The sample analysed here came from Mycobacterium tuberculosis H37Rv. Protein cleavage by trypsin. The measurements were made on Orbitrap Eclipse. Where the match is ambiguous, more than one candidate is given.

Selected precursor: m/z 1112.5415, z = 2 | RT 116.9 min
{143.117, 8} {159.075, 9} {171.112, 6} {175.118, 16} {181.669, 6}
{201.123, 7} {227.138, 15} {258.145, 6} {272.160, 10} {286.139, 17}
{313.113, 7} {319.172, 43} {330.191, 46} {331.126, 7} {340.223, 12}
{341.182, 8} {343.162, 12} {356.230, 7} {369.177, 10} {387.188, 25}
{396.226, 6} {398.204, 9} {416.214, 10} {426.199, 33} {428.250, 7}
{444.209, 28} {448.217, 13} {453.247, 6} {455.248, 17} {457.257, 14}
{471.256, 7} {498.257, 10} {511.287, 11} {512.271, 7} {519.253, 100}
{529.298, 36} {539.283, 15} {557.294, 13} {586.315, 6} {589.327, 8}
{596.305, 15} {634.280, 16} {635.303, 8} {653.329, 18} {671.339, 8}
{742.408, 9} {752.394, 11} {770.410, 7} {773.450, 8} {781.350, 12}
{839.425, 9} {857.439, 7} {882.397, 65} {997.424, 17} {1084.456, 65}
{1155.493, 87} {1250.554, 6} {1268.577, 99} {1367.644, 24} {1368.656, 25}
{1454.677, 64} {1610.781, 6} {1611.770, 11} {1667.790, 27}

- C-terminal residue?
  Arginine, i.e. R.

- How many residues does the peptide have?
  Its length is 23 residues.

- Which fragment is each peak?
  175.118  y1 +R
319.172  y3 +GS
448.217  y4 +E
519.253  y5 +A
634.280  y6 +D
781.350  y7 +F
882.397  y8 +T
997.424  y9 +D
1084.456  y10 +S
1155.493  y11 +A
1268.577  y12 +L
1367.644  y13 +V
1454.677  y14 +S
1610.781  y16 +GV
1667.790  y17 +G
159.075  b2 +TG
272.160  b3 +L
387.188  b4 +D
444.209  b5 +G
557.294  b6 +I
671.339  b8 +GG
770.410  b9 +V
857.439  b10 +S
369.177  b4-H2O
426.199  b5-H2O
539.283  b6-H2O
596.305  b7-H2O
653.329  b8-H2O
752.394  b9-H2O
839.425  b10-H2O
416.214  a5
529.298  a6
742.408  a9
143.117  int(GL-CO)
171.112  int(GL)
286.139  int(GLD)
343.162  int(GLDG)
1368.656  y13 iso1

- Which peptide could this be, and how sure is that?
  TGLDGIGGVSVLASDTFDAEGSR [0.99]

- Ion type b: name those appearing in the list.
  b2, b3, b4, b5, b6, b8, b9 and b10.

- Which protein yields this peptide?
  Phosphoribosylformylglycinamidine synthase subunit PurL (purL, P9WHL7), residues 235 to 257.

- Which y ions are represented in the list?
  y1, y3, y4, y5, y6, y7, y8, y9, y10, y11, y12, y13, y14, y16 and y17.

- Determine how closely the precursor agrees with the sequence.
  m/z calculated: 1112.5400. Resulting error: +1.3 ppm.